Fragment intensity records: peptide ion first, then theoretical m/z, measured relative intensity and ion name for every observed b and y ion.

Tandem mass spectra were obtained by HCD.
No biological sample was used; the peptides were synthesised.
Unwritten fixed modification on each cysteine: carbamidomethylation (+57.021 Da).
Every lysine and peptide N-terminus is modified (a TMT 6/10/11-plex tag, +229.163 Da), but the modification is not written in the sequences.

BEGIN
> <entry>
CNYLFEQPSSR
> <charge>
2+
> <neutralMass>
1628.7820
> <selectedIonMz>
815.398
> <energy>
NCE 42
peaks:
- "175.119","67" [y1]
- "262.151","27" [y2]
- "390.201","49" [b1]
- "446.236","55" [y4]
- "504.244","72" [b2]
- "574.294","29" [y5]
- "667.307","100" [b3]
- "703.337","12" [y6]
- "780.391","76" [b4]
- "850.405","14" [y7]
- "927.460","34" [b5]
- "963.489","16" [y8]
- "1056.502","17" [b6]
- "1240.596","11" [y10]
END

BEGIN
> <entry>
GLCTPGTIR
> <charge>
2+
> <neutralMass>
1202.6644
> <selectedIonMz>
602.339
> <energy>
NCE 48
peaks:
- "175.119","100" [y1]
- "287.192","51" [b1]
- "288.203","16" [y2]
- "389.251","3" [y3]
- "400.276","33" [b2]
- "446.272","2" [y4]
- "543.325","15" [y5]
- "560.306","32" [b3]
- "644.373","3" [y6]
- "661.354","19" [b4]
- "804.403","2" [y7]
- "815.428","7" [b6]
- "916.476","1" [b7]
- "917.487","1" [y8]
END

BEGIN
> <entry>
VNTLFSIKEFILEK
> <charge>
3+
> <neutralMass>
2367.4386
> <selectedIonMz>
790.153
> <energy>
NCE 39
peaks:
- "329.239","57" [b1]
- "376.276","100" [y1]
- "443.282","21" [b2]
- "505.318","43" [y2]
- "544.329","43" [b3]
- "618.402","57" [y3]
- "657.413","36" [b4]
- "681.431","29" [b8 2+]
- "682.931","36" [y7 2+]
- "745.953","57" [b9 2+]
- "782.989","21" [y9 2+]
- "804.482","21" [b5]
- "819.487","43" [b10 2+]
- "856.524","29" [y10 2+]
- "876.029","29" [b11 2+]
- "878.555","36" [y5]
- "891.514","14" [b6]
- "913.066","14" [y11 2+]
- "932.571","14" [b12 2+]
- "997.092","14" [b13 2+]
- "1004.598","7" [b7]
- "1007.597","21" [y6]
- "1020.611","21" [y13 2+]
END

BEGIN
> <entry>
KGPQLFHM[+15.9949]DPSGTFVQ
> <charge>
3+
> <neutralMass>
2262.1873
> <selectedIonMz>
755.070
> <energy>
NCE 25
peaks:
- "147.076","100" [y1]
- "246.145","69" [y2]
- "393.213","10" [y3]
- "435.284","2" [b4 2+]
- "491.826","5" [b5 2+]
- "565.360","10" [b6 2+]
- "633.890","21" [b7 2+]
- "735.367","12" [y7]
- "764.921","55" [b9 2+]
- "856.963","5" [b11 2+]
- "885.474","5" [b12 2+]
- "935.998","12" [b13 2+]
- "1009.532","29" [b14 2+]
- "1059.066","29" [b15 2+]
END

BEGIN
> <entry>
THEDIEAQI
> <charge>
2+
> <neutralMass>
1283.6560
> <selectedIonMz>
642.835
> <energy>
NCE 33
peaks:
- "132.102","2" [y1]
- "260.160","10" [y2]
- "331.198","3" [y3]
- "356.677","66" [b4 2+]
- "413.219","35" [b5 2+]
- "468.277","7" [b2]
- "477.740","100" [b6 2+]
- "513.259","61" [b7 2+]
- "577.288","15" [b8 2+]
- "597.319","7" [b3]
- "712.346","30" [b4]
- "825.430","16" [b5]
- "954.473","28" [b6]
- "1025.510","24" [b7]
- "1153.569","2" [b8]
END

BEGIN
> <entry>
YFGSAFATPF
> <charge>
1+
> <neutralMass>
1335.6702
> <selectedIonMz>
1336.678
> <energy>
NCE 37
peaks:
- "263.139","15" [y2]
- "364.187","2" [y3]
- "393.234","76" [b1]
- "540.302","40" [b2]
- "597.323","43" [b3]
- "684.355","100" [b4]
- "755.393","99" [b5]
- "902.461","71" [b6]
- "973.498","30" [b7]
- "1074.546","5" [b8]
END